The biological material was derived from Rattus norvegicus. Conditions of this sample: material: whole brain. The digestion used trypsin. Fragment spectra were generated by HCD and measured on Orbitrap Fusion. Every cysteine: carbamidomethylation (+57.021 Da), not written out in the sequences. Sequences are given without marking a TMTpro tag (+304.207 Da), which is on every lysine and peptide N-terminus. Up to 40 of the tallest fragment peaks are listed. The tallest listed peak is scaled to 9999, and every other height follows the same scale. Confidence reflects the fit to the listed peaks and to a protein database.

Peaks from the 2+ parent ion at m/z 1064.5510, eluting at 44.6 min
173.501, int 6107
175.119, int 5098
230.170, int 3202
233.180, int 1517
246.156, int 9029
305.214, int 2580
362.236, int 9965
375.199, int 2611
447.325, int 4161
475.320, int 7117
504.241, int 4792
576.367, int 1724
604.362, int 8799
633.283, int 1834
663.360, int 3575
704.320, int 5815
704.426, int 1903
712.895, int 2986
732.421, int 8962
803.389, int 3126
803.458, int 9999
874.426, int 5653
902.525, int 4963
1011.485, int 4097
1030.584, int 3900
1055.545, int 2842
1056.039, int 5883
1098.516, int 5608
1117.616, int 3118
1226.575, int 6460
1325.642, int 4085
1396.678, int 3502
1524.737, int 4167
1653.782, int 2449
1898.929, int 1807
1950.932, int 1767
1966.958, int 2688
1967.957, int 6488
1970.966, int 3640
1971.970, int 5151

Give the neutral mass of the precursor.
2127.087 Da, i.e. (m/z − 1.00728) × 2.

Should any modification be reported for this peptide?
None to report.

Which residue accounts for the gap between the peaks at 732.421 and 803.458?
The separation is 71.037, consistent with alanine (A) at residue mass 71.037.

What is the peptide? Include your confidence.
GIEQAVQSHAVAEEEAR
Match probability: 0.99

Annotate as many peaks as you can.
y1 (175.119), y2 (246.156), cleaved tag (305.214), b1 (362.236), y3 (375.199), a2 (447.325), b2 (475.320), y4 (504.241), a3 (576.367), b3 (604.362), y5 (633.283), b10^2+ (663.360), y6 (704.320), a4 (704.426), b11^2+ (712.895), b4 (732.421), y7 (803.389), b5 (803.458), y8 (874.426), b6 (902.525), y9 (1011.485), b7 (1030.584), parent-18^2+ (1055.545), parent-17^2+ (1056.039), y10 (1098.516), b8 (1117.616), y11 (1226.575), y12 (1325.642), y13 (1396.678), y14 (1524.737), y15 (1653.782)

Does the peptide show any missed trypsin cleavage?
Missed sites: 0.

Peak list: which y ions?
y1, y2, y3, y4, y5, y6, y7, y8, y9, y10, y11, y12, y13, y14 and y15.